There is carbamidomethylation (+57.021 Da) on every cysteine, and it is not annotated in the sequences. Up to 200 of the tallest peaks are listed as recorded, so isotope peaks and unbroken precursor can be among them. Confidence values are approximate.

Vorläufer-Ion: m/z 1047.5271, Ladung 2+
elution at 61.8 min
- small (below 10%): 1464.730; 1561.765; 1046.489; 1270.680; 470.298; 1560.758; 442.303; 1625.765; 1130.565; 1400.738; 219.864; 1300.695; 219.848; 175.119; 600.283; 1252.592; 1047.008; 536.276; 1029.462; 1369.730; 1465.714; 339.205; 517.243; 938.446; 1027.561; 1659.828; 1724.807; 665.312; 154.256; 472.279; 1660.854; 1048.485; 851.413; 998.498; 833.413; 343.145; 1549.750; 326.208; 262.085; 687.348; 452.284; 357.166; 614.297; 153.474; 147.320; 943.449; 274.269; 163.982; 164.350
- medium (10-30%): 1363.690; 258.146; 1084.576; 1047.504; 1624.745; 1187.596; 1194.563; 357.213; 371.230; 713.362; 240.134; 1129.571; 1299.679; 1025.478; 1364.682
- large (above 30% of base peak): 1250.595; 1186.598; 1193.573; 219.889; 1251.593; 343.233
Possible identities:
#1 LSGIVCTIGPASSSVEM[Oxidation]LEK, high
Modifications: oxidation on M17; Elemental formula: C88H152N22O32S2; Calculated monoisotopic mass: 2093.0384 Da; Explained intensity: 68%; Residues whose order the peaks leave open: L1-G3, P10-A11, S14-V15, M17-K20
Interpreted peaks: y12 (1250.595), y12-CH4SO (1186.598), y11 (1193.573), y12 M+1 (1251.593), a4 (343.233), y13 (1363.690), b3 (258.146), y15 (1624.745), y12-CH4SO M+1 (1187.596), internal SGIV (357.213), b4 (371.230), b7-H2O (713.362), b3-H2O (240.134), y11-CH4SO (1129.571), y13-CH4SO (1299.679), y9 (1025.478), y13 M+1 (1364.682), y14 (1464.730), y15-CH4SO M+1 (1561.765), b5 (470.298), y15-CH4SO (1560.758), a5 (442.303), y11-CH4SO M+1 (1130.565), y12 M+2 (1252.592), y4 (536.276), internal IGPA (339.205), y8 (938.446), y16-CH4SO (1659.828), y5 (665.312), y4-CH4SO (472.279), y7 (851.413), y7-H2O (833.413), internal CT (262.085), b5-H2O (452.284)

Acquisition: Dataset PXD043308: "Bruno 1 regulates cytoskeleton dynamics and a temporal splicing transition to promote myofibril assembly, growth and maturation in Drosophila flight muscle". The origin of the sample is Drosophila melanogaster. The sample: material: flight muscle. Peptides were produced with trypsin as the protease. The peptide ions were fragmented by HCD; the mass spectrometer was Q Exactive HF.